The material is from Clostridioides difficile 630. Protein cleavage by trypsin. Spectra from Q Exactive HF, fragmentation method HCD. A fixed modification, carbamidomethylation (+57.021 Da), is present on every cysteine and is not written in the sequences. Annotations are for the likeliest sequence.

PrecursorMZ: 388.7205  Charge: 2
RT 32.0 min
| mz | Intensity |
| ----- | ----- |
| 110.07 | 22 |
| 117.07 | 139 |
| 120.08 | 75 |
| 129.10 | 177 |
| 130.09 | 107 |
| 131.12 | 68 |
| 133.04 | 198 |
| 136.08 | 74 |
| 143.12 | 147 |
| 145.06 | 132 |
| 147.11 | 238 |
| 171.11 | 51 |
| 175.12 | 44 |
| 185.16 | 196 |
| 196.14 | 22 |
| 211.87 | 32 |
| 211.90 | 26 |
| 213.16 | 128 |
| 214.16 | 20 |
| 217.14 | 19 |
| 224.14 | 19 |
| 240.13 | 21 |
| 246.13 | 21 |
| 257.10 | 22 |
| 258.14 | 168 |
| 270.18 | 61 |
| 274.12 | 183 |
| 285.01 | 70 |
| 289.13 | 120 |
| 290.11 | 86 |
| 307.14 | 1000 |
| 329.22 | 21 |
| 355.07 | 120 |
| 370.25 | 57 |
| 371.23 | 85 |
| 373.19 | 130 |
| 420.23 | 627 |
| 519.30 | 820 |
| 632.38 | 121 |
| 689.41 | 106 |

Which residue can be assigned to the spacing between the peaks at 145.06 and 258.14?
The residue matching the gap of 113.08 is leucine or isoleucine (L/I), residue mass 113.08.

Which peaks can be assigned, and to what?
147.11 -> y1; 307.14 -> y2; 420.23 -> y3; 519.30 -> y4; 632.38 -> y5; 689.41 -> y6; 145.06 -> b2; 258.14 -> b3; 129.10 -> y1-H2O; 130.09 -> y1-NH3; 289.13 -> y2-H2O; 290.11 -> y2-NH3; 240.13 -> b3-H2O; 117.07 -> a2; 143.12 -> internal-GI-CO; 171.11 -> internal-GI; 185.16 -> internal-IV-CO; 213.16 -> internal-IV; 246.13 -> internal-LC-CO; 270.18 -> internal-GIV; 274.12 -> internal-LC; 373.19 -> internal-VLC; 133.04 -> Imm-C(cam)

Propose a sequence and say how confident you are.
SGIVLCK (99%)

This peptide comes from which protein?
2-methylserine hydroxymethyltransferase (glyA1, Q183S3), residues 234 to 240.

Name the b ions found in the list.
b2 and b3.